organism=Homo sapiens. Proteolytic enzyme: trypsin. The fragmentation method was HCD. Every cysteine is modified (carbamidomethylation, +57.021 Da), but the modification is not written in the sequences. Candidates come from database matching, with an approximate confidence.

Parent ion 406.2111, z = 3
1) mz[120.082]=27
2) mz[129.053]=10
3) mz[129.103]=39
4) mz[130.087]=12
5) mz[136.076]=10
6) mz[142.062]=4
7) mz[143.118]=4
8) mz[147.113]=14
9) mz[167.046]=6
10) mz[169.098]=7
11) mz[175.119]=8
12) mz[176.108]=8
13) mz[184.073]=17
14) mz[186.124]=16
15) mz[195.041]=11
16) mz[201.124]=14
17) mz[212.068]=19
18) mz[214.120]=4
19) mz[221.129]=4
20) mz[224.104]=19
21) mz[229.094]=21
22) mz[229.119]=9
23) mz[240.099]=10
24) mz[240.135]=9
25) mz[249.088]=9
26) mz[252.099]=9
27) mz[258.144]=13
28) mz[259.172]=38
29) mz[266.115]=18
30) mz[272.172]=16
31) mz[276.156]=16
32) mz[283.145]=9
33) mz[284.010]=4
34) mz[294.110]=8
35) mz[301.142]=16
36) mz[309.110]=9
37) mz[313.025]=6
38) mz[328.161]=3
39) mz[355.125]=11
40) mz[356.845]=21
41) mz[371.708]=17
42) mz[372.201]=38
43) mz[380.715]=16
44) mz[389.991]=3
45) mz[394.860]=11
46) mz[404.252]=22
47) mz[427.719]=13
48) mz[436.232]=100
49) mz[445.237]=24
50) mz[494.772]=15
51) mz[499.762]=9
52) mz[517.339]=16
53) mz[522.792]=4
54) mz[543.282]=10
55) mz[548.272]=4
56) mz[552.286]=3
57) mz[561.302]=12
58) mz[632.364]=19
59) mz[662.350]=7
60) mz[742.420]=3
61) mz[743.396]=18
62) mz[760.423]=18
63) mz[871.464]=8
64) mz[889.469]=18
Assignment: NNVEQDLKEK, almost certain
Chemical formula: C50H85N15O20; Calculated mass: 1215.6095 Da; Bonds covered: 8 of 9; Protein: Epidermal growth factor receptor substrate 15 (EPS15, P42566); Residues: 350-359; Precursor neutral mass: 1215.611 Da; Order taken from the database: none
Marked peaks:
1) mz[120.082]=27 ?
2) mz[129.053]=10 ?
3) mz[129.103]=39 y1-H2O
4) mz[130.087]=12 y1-NH3
5) mz[136.076]=10 ?
6) mz[142.062]=4 ?
7) mz[143.118]=4 ?
8) mz[147.113]=14 y1
9) mz[167.046]=6 ?
10) mz[169.098]=7 ?
11) mz[175.119]=8 ?
12) mz[176.108]=8 ?
13) mz[184.073]=17 ?
14) mz[186.124]=16 int. NV-CO
15) mz[195.041]=11 ?
16) mz[201.124]=14 int. VE-CO
17) mz[212.068]=19 b2-NH3
18) mz[214.120]=4 int. NV
19) mz[221.129]=4 ?
20) mz[224.104]=19 ?
21) mz[229.094]=21 b2
22) mz[229.119]=9 int. VE
23) mz[240.099]=10 ?
24) mz[240.135]=9 ?
25) mz[249.088]=9 ?
26) mz[252.099]=9 ?
27) mz[258.144]=13 y2-H2O
28) mz[259.172]=38 y4²⁺
29) mz[266.115]=18 ?
30) mz[272.172]=16 ?
31) mz[276.156]=16 y2
32) mz[283.145]=9 ?
33) mz[284.010]=4 ?
34) mz[294.110]=8 ?
35) mz[301.142]=16 ?
36) mz[309.110]=9 ?
37) mz[313.025]=6 ?
38) mz[328.161]=3 b3
39) mz[355.125]=11 ?
40) mz[356.845]=21 ?
41) mz[371.708]=17 y6-H2O²⁺
42) mz[372.201]=38 y6-NH3²⁺
43) mz[380.715]=16 y6²⁺
44) mz[389.991]=3 ?
45) mz[394.860]=11 ?
46) mz[404.252]=22 y3
47) mz[427.719]=13 ?
48) mz[436.232]=100 y7-H2O²⁺
49) mz[445.237]=24 y7²⁺
50) mz[494.772]=15 y8²⁺
51) mz[499.762]=9 ?
52) mz[517.339]=16 y4
53) mz[522.792]=4 ?
54) mz[543.282]=10 y9-NH3²⁺
55) mz[548.272]=4 ?
56) mz[552.286]=3 ?
57) mz[561.302]=12 ?
58) mz[632.364]=19 y5
59) mz[662.350]=7 ?
60) mz[742.420]=3 y6-H2O
61) mz[743.396]=18 y6-NH3
62) mz[760.423]=18 y6
63) mz[871.464]=8 y7-H2O
64) mz[889.469]=18 y7